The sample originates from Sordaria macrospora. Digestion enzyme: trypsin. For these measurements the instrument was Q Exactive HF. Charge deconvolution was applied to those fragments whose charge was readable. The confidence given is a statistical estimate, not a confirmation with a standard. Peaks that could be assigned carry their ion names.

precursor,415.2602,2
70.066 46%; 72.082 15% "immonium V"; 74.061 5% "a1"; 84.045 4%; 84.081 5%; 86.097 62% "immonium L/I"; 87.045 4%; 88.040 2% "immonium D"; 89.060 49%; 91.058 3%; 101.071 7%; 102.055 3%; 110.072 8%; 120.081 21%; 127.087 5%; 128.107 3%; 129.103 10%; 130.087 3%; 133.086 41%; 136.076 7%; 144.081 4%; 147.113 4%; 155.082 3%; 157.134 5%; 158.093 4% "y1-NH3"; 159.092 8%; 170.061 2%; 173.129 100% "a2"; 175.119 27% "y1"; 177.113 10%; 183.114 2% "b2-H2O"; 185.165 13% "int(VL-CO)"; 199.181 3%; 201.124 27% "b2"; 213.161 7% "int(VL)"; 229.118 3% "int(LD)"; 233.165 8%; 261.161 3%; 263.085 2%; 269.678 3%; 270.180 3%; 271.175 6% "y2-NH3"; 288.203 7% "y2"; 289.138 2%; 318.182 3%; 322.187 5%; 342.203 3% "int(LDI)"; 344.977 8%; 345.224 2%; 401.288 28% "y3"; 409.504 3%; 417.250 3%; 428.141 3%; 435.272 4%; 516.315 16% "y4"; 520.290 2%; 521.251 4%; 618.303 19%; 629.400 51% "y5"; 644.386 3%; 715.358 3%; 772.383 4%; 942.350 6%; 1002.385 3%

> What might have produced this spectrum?
TVLDILR (near certain)

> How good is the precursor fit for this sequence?
Calculated m/z 415.2607 implies an error of -1.3 ppm.